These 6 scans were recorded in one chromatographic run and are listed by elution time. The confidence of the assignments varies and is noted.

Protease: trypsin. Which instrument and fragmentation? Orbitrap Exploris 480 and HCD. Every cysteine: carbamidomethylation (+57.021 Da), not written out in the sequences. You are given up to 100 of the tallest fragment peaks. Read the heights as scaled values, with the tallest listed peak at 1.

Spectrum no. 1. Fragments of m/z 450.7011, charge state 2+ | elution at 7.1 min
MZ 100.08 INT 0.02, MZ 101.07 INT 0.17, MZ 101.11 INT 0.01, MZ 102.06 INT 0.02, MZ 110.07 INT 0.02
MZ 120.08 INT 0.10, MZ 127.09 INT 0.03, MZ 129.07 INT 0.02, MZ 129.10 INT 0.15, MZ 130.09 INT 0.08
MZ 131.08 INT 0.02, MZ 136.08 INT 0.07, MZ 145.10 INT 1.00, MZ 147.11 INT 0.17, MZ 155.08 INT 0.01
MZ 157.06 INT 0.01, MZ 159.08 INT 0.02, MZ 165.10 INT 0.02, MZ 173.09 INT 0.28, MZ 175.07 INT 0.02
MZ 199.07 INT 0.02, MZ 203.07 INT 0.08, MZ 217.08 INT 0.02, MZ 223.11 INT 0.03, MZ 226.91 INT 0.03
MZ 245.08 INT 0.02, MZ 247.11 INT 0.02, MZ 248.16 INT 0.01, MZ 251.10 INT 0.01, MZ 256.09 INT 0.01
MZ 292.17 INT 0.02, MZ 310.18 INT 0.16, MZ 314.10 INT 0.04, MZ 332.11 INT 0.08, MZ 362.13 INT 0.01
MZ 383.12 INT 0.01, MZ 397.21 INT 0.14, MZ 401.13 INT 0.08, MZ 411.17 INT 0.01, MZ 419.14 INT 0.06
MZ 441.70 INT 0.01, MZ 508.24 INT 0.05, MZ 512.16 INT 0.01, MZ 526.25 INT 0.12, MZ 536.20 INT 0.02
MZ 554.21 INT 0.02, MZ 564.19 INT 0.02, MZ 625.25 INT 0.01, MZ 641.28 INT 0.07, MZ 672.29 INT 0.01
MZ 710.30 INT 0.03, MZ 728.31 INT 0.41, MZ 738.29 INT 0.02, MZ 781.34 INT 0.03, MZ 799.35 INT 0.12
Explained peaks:
145.10	a2
728.31	y6
173.09	b2
147.11	y1
310.18	y2
129.10	y1-H2O
397.21	y3
799.35	y7
526.25	y4
332.11	internal-SDE
130.09	y1-NH3
203.07	internal-SD
136.08	imm. Y
641.28	y5
419.14	internal-SDES
508.24	y4-H2O
314.10	internal-SDE-H2O
781.34	y7-H2O
223.11	internal-SY-CO
710.30	y6-H2O
102.06	imm. E
217.08	internal-ES
292.17	y2-H2O
159.08	internal-AS
245.08	internal-DE
131.08	internal-AS-CO
199.07	internal-ES-H2O
175.07	internal-SD-CO
251.10	internal-SY
101.11	imm. K
155.08	b2-H2O
441.70	precursor-H2O²⁺
Top candidate: TASDESYK
Confidence in the match: secure, 99%
Stretches of unproven order: none

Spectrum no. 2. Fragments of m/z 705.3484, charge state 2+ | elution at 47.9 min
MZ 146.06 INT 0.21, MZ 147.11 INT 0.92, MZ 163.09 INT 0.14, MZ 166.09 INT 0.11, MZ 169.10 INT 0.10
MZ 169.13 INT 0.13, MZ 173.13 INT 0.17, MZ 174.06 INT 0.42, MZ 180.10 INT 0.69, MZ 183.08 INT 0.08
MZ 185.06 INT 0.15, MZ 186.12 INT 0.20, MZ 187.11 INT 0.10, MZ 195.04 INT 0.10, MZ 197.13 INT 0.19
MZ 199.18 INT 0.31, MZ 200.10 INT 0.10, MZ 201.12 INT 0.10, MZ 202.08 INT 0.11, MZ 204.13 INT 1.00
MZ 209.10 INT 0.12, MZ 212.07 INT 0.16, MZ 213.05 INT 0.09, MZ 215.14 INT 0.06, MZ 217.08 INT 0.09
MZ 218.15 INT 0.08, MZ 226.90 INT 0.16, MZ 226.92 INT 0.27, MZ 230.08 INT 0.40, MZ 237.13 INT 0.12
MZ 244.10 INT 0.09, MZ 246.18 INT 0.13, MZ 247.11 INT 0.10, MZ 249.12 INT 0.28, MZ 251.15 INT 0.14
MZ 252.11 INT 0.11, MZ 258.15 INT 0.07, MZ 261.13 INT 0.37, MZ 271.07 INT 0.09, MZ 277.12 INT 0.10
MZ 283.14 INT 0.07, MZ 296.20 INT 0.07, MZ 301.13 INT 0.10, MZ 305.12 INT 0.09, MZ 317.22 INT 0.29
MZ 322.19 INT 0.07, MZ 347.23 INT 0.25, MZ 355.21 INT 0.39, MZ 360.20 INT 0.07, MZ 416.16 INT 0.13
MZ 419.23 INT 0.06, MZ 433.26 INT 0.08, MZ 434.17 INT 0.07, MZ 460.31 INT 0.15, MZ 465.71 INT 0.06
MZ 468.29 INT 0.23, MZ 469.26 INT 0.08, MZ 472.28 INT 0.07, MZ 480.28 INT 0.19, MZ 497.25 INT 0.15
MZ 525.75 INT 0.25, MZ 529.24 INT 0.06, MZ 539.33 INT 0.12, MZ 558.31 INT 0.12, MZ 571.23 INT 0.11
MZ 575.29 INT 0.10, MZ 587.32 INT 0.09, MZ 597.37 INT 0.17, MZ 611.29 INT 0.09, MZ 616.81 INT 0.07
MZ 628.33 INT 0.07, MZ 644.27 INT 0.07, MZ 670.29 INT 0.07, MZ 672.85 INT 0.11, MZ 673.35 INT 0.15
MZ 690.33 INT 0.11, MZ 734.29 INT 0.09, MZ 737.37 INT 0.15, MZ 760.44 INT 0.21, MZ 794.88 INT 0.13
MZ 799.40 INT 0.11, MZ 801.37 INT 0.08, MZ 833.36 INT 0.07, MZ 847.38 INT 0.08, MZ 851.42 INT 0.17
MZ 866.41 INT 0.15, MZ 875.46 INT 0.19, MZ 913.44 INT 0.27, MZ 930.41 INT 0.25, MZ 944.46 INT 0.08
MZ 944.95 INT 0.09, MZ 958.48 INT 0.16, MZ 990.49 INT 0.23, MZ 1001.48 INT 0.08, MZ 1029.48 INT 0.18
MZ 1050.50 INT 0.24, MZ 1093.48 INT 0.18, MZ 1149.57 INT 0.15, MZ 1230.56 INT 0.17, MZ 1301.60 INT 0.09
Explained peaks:
204.13	y2
147.11	y1
261.13	b2
317.22	y3
913.44	y7
930.41	b7
525.75	y8²⁺
1050.50	y8
186.12	y2-H2O
480.28	y4
197.13	b2-CH4SO
1029.48	b8-CH4SO
1093.48	b8
866.41	b7-CH4SO
497.25	b4
1149.57	y9
416.16	internal-NW[Trp->Kynurenin]E-H2O
799.40	y6
571.23	internal-HNW[Trp->Kynurenin]E
187.11	y2-NH3
575.29	y9²⁺
611.29	b5
433.26	b4-CH4SO
801.37	b6
469.26	a4
434.17	internal-NW[Trp->Kynurenin]E
296.20	b3-CH4SO
360.20	b3
465.71	b7²⁺
Top candidate: LM[Oxidation]VHNW[Trp->Kynurenin]EYLGK
Confidence in the match: probable, 90%
Stretches of unproven order: L1-M2

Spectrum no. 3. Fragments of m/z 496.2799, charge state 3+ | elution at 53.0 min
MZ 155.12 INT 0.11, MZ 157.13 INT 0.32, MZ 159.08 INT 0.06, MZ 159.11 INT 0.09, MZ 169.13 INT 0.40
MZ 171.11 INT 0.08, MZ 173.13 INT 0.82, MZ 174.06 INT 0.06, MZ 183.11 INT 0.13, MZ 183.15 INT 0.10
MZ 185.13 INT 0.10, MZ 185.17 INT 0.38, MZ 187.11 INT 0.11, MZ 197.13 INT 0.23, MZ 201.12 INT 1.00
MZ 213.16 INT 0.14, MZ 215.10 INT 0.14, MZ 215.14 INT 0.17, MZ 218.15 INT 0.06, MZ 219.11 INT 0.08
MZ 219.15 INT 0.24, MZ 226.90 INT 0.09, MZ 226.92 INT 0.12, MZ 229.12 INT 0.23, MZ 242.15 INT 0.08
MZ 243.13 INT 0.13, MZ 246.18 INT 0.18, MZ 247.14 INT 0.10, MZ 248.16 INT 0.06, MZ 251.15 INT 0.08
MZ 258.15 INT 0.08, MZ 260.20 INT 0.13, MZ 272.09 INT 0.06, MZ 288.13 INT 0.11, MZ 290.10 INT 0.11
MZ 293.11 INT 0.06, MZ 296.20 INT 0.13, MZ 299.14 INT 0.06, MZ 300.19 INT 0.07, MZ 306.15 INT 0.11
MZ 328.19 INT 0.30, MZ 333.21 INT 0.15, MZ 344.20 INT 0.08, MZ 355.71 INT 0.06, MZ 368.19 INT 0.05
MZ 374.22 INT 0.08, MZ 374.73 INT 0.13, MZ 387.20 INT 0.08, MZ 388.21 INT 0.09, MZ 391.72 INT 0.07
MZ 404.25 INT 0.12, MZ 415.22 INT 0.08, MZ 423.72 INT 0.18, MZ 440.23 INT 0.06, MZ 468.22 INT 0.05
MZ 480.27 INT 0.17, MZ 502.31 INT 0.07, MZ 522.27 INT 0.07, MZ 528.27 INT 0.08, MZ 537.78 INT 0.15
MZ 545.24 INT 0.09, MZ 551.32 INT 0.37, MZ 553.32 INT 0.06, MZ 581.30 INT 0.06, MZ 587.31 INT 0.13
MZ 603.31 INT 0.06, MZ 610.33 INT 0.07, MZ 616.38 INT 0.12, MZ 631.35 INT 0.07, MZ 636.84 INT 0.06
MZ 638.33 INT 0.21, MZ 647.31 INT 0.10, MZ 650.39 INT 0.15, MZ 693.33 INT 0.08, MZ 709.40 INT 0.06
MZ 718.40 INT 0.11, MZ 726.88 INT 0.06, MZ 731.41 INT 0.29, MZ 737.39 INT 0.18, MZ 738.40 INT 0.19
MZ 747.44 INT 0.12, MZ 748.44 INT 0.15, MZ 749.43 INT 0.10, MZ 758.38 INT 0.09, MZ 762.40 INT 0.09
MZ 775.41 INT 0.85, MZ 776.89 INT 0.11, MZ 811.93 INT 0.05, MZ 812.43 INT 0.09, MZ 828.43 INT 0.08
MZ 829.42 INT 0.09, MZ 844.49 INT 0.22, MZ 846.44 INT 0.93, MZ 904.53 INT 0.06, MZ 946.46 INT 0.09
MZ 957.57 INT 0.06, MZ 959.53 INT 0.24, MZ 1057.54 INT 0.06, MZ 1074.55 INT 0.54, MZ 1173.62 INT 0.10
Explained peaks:
201.12	a2
846.44	y7
775.41	y6
959.53	y8
229.12	b2
423.72	y7²⁺
480.27	y8²⁺
829.42	y7-NH3
388.21	y6²⁺
758.38	y6-NH3
828.43	y7-H2O
258.15	y2-NH3
242.15	internal-GLA
Top candidate: EVLQGLAYLHSQK as its M+1 isotope
Confidence in the match: outside chance, 25%

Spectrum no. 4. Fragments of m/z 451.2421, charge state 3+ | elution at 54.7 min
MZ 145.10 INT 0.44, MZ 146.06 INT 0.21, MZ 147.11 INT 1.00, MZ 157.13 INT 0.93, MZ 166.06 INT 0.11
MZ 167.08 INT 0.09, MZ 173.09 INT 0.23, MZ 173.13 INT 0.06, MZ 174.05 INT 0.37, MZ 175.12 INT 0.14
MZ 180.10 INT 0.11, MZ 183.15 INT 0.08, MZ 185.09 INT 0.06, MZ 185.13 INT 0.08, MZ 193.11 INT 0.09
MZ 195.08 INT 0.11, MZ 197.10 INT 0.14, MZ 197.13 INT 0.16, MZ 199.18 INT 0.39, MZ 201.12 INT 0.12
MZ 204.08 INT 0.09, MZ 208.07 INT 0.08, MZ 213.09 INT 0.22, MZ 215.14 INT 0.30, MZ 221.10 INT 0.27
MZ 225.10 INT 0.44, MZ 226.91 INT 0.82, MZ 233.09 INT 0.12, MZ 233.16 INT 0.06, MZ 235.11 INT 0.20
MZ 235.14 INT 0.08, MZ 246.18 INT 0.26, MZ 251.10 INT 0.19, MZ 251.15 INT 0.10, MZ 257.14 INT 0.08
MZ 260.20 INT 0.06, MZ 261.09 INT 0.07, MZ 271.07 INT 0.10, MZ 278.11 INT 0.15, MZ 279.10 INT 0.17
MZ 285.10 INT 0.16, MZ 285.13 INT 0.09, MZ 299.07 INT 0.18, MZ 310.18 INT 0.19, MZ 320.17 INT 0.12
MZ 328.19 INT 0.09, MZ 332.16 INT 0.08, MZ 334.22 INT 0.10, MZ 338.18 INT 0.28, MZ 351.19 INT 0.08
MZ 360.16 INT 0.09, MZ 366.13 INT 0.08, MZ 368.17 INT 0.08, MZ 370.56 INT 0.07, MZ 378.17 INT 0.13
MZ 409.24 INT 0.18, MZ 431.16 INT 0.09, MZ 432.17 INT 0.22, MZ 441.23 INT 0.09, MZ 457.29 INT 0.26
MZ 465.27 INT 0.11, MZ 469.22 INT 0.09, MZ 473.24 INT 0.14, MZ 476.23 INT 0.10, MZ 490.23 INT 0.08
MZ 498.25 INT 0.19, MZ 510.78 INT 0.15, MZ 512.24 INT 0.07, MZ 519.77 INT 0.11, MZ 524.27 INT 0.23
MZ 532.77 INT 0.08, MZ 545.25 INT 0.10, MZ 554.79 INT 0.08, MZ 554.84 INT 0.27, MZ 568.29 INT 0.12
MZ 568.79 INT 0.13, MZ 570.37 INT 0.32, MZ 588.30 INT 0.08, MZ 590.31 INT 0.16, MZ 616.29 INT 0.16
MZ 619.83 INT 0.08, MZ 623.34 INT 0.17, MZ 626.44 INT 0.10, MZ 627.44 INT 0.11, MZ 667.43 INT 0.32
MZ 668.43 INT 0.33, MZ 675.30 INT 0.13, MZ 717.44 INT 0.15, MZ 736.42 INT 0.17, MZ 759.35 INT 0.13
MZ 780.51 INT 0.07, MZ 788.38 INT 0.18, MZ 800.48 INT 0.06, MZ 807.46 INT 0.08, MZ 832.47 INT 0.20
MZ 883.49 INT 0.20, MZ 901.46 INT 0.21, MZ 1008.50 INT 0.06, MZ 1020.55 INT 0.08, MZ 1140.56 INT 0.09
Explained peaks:
147.11	y1
246.18	y2
524.27	y4
883.49	y7
409.24	y3
623.34	y5
736.42	y6
616.29	b5
510.78	y8²⁺
201.12	b2
545.25	b9-NH3²⁺
441.23	a4
469.22	b4
332.16	b3
1020.55	y8
588.30	a5
173.13	a2
Top candidate: TVMHFLVN[Deamidated]YVK
Confidence in the match: secure, 99%
Stretches of unproven order: T1-V2

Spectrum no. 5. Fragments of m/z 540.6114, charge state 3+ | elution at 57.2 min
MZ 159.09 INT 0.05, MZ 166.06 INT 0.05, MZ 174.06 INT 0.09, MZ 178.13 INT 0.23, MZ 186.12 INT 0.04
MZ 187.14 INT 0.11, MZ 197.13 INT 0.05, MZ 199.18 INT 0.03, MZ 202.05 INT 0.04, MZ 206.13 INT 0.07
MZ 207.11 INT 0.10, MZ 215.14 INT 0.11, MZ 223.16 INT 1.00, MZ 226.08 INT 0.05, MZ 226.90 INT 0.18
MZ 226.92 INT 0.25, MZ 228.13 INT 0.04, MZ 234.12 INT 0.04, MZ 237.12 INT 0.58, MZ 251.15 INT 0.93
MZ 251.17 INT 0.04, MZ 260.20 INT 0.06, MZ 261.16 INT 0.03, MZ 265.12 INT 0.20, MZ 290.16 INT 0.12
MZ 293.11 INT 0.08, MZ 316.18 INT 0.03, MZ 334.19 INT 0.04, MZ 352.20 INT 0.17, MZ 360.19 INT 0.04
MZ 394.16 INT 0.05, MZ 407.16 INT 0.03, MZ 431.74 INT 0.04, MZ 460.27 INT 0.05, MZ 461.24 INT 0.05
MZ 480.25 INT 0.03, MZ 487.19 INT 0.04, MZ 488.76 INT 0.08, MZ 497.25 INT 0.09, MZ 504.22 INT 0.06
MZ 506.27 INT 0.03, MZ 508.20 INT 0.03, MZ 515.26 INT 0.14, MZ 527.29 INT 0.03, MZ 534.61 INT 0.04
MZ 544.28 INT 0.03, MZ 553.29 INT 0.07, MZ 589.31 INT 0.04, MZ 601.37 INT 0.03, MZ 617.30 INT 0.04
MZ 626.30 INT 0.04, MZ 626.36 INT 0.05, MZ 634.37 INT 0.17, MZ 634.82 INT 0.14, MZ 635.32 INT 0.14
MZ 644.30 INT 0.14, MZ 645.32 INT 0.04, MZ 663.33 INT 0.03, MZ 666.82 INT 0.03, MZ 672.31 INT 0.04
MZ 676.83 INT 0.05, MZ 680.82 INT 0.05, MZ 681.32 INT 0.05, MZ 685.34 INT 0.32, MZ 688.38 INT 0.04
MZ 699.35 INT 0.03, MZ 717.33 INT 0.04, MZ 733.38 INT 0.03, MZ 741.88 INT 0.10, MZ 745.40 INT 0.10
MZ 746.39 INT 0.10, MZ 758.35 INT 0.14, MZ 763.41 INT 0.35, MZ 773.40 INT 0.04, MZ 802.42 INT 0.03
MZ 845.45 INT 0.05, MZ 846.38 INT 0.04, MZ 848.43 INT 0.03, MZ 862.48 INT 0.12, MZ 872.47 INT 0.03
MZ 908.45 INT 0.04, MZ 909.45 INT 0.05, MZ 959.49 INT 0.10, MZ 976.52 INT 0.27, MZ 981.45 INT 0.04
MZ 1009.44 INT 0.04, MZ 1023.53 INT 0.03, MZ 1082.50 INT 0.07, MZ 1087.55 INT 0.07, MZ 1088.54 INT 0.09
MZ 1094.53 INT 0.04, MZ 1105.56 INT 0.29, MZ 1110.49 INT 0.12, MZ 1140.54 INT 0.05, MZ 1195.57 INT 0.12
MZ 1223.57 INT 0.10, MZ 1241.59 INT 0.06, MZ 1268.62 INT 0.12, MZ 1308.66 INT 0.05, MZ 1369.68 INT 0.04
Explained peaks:
223.16	a2
251.15	b2
237.12	internal-TY-CO
763.41	y5
685.34	y10²⁺
1105.56	y8
976.52	y7
265.12	internal-TY
634.37	y4
352.20	b3
635.32	y9²⁺ M+1
515.26	b4
644.30	b5
634.82	y9²⁺
758.35	b6
862.48	y6
1268.62	y9
215.14	internal-LT
187.14	internal-LT-CO
959.49	y7-NH3
745.40	y5-H2O
741.88	y11²⁺
746.39	y5-NH3
497.25	b4-H2O
1088.54	y8-NH3
488.76	y7²⁺
293.11	internal-YE
1087.55	y8-H2O
553.29	y8²⁺
260.20	y2
504.22	internal-ERW[Dioxidation]
681.32	b10²⁺ M+1
845.45	y6-NH3
159.09	imm. W
680.82	b10²⁺
197.13	internal-LT-H2O
461.24	y3-NH3
394.16	internal-TYE
676.83	y10-NH3²⁺
334.19	b3-H2O
534.61	precursor-H2O³⁺
626.30	b5-H2O
1369.68	y10
617.30	internal-ERW[Dioxidation]L
431.74	y6²⁺
672.31	b10-NH3²⁺
407.16	internal-YEN
544.28	y8-H2O²⁺
508.20	internal-TYEN
480.25	y7-NH3²⁺
Top candidate: HLTYENVERW[Dioxidation]LK
Confidence in the match: probable, 90%
Stretches of unproven order: R9-W10, L11-K12

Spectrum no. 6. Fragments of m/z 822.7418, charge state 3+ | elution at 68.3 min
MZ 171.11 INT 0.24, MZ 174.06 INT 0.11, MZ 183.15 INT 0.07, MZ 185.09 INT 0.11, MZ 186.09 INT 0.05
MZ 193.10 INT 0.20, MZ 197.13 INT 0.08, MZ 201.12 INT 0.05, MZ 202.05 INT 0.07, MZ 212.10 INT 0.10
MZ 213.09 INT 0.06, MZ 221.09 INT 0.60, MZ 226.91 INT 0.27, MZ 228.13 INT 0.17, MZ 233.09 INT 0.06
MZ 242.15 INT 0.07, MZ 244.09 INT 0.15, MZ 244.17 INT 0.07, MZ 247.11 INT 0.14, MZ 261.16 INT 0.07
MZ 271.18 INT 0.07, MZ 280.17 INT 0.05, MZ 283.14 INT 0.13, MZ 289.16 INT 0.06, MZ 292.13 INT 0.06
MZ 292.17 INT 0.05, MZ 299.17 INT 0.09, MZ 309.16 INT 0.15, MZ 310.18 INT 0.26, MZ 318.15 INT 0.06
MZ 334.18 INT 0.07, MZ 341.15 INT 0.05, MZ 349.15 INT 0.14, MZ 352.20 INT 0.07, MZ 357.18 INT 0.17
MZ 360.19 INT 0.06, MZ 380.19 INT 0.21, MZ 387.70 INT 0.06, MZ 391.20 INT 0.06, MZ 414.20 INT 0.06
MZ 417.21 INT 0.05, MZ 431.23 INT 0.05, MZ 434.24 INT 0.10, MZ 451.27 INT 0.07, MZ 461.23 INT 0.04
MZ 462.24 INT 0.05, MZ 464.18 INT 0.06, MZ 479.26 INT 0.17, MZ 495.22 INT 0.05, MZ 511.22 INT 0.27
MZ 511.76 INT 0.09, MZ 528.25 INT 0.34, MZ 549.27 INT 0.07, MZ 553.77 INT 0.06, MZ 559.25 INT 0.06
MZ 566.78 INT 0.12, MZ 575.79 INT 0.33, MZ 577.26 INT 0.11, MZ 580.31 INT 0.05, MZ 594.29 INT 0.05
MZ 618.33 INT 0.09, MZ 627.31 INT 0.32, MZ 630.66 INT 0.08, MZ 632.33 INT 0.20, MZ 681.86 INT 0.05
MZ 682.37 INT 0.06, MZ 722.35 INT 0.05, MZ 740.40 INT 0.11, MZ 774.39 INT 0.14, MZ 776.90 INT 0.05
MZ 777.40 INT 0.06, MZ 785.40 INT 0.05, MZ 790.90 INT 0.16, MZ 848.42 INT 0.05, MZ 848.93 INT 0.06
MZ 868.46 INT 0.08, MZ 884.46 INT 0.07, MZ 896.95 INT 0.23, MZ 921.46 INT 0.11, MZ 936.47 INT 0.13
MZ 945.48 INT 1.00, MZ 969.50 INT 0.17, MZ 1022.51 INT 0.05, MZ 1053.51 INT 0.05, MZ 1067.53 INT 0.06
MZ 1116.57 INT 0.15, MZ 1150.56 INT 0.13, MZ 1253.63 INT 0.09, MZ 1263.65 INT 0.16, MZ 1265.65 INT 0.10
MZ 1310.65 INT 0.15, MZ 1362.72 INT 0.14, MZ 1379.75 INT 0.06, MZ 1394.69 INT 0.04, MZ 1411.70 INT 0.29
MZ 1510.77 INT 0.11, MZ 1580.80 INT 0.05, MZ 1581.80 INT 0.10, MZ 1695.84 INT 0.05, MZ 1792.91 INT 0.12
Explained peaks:
945.48	y16²⁺
221.09	b2
528.25	y3
627.31	y4
1411.70	y11
511.22	y3-NH3
310.18	y2
171.11	internal-GI
896.95	y15²⁺
380.19	internal-PPNA
193.10	a2
479.26	internal-PPNAV
357.18	internal-IGAD
969.50	y7
228.13	internal-GIG
309.16	internal-PPN
244.09	internal-GAD
1116.57	y8
1310.65	y10
936.47	y16-H2O²⁺
283.14	internal-PNA
1792.91	y15
577.26	b6
740.40	y5
1510.77	y12
185.09	internal-DP-CO
212.10	internal-PN
1581.80	y13
434.24	a5
299.17	internal-GIGA
1253.63	y9
868.46	y6
334.18	b3
242.15	internal-QI
549.27	a6
848.93	y14²⁺ M+1
213.09	internal-DP
318.15	internal-VW[Dioxidation]
391.20	b4
559.25	b6-H2O
594.29	internal-IVW[Dioxidation]Y
201.12	internal-VT
186.09	internal-NA
580.31	internal-PPNAVT
462.24	b5
1695.84	y14
848.42	y14²⁺
341.15	internal-GADP
431.23	internal-IVW[Dioxidation]
292.17	y2-H2O
1394.69	y11-NH3
Top candidate: YGIGADPPNAVTGHFTQIVW[Dioxidation]YK
Confidence in the match: probable, 90%
Stretches of unproven order: Y1-G2, Y21-K22